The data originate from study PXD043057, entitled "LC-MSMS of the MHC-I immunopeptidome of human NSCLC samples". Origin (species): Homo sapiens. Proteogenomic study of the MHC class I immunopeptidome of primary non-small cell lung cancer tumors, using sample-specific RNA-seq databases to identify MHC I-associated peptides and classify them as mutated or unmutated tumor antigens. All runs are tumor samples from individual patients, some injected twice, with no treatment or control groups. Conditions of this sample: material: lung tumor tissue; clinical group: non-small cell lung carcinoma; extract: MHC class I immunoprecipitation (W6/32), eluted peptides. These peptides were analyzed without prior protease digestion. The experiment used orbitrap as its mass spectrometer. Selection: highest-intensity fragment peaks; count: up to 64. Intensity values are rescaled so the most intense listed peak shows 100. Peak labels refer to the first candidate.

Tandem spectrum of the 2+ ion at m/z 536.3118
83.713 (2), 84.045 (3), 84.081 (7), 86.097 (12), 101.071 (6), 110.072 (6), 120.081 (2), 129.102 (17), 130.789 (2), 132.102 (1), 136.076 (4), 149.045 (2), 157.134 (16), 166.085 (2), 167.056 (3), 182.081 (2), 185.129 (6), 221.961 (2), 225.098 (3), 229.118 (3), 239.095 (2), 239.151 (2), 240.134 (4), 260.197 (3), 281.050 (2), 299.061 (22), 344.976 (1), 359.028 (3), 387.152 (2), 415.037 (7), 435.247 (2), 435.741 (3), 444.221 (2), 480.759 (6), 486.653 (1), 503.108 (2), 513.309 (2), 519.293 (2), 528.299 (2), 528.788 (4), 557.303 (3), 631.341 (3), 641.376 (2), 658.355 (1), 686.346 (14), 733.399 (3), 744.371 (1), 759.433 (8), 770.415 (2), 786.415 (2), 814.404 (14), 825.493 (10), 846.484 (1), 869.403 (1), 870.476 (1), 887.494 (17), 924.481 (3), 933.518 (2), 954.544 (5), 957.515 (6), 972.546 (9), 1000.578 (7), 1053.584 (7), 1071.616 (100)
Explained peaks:
y5	631.341
y6 +K	759.433
y7 +Q	887.494
y8 +L	1000.578
b2 +AL	185.129
b7	825.493
b8 +E	954.544
y2-H2O	229.118
y7-H2O²⁺	435.247
y7-NH3²⁺	435.741
a2	157.134
precursor	1071.616
imm. E-H2O	84.045
imm. K-NH3	84.081
imm. L/I	86.097
imm. Q	101.071
Matches:
- ALQKRLDEV (99%)
Mods: none
Formula: C46H82N14O15
Mass error: +0.6 ppm
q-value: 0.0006
Organism: Homo sapiens
Neutral mass: 1070.609 Da
Residues whose order the peaks leave open: R5-D7